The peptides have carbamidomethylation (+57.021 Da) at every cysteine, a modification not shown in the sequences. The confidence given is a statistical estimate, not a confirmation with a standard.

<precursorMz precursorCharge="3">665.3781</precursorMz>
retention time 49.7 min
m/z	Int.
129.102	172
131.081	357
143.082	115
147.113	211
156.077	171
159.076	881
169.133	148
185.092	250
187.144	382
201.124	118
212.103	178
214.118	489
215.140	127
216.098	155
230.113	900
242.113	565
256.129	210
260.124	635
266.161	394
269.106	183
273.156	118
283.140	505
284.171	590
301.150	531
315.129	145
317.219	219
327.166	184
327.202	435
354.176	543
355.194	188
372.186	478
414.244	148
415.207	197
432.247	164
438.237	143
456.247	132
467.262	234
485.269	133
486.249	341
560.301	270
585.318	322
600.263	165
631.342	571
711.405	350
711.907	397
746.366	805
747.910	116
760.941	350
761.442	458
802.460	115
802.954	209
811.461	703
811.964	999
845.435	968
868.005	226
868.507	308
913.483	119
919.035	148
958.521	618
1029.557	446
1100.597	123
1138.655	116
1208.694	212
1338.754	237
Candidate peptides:
  TGTLTVGRPVVTNIVAMHK - very strong
PTMs: none
Theoretical neutral mass: 1993.1143 Da
Error: -0.9 ppm
Share of listed intensity explained: 46%
Protein match: Manganese-exporting P-type ATPase (ctpC, P9WPT5)
Organism: Mycobacterium tuberculosis
Measured neutral mass: 1993.112 Da
Residues the ladder does not order: T1-G2, G7-V11, T12-I14
Assigned peaks: 811.96 [y15++ 13C], 159.08 [b2], 811.46 [y15++], 260.12 [b3], 284.17 [y2], 242.11 [b3-H2O], 761.44 [y14++ 13C], 327.20 [int NIV], 711.91 [y13++ 13C], 266.16 [y2-H2O], 131.08 [a2], 711.41 [y13++], 760.94 [y14++], 486.25 [y4], 585.32 [y5], 868.51 [y16++ 13C], 868.01 [y16++], 147.11 [y1], 802.95 [y15-NH3++], 415.21 [y3], 355.19 [b4-H2O], 129.10 [y1-H2O], 414.24 [int TVGR], 456.25 [b5-H2O], 913.48 [y8], 802.46 [y15-H2O++]
Likely co-fragmented peptide: SAAAALVDAGADAVK [z=2] - 230.11 [b3], 301.15 [b4], 317.22 [y3], 372.19 [b5], 432.25 [y4], 485.27 [b6], 560.30 [y6], 631.34 [y7], 746.37 [y8], 845.44 [y9], 958.52 [y10], 1029.56 [y11], 1100.60 [y12]

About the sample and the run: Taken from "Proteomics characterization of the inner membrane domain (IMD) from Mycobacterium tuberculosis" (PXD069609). Sample from Mycobacterium tuberculosis TBR27. Experimental condition: material: inner membrane domain fraction; medium: Middlebrook 7H9 with OADC. Proteolytic enzyme: trypsin. The instrument used was Q Exactive.